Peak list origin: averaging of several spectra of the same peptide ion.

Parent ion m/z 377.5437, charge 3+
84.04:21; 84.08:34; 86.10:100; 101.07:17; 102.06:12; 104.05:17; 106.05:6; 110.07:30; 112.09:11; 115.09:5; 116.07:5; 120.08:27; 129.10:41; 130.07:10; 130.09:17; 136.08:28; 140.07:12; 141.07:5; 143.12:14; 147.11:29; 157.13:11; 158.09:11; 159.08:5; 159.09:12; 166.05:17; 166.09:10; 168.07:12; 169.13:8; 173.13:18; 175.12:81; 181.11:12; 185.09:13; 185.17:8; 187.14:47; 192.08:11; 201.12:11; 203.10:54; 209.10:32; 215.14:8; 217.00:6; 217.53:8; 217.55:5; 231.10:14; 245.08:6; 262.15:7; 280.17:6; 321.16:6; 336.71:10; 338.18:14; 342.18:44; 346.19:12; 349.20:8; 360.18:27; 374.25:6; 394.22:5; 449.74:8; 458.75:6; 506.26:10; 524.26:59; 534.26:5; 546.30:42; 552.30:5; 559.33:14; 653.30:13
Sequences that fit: {"TLEDLGQAKR": "very strong"}
Modifications: none
Chemical formula: C47H83N15O17
Share of listed intensity explained: 34%
Protein: Chaperonin GroEL (groEL, P0A6F5)
Residues: 313-322
Stretches of unproven order: T1-L2, G6-Q7, A8-K9
Identified fragments:
84.04: imm. E-H2O
84.08: imm. K-NH3
86.10: imm. L/I
101.07: imm. Q
102.06: imm. E
112.09: imm. R-NH3
158.09: y1-NH3
175.12: y1
187.14: a2
215.14: b2
280.17: y5 2+
336.71: y6 2+
374.25: y3
394.22: y7 2+
449.74: y8-H2O 2+
458.75: y8 2+
559.33: y5

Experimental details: The sample was taken from Escherichia coli. For these spectra the fragmentation method was HCD.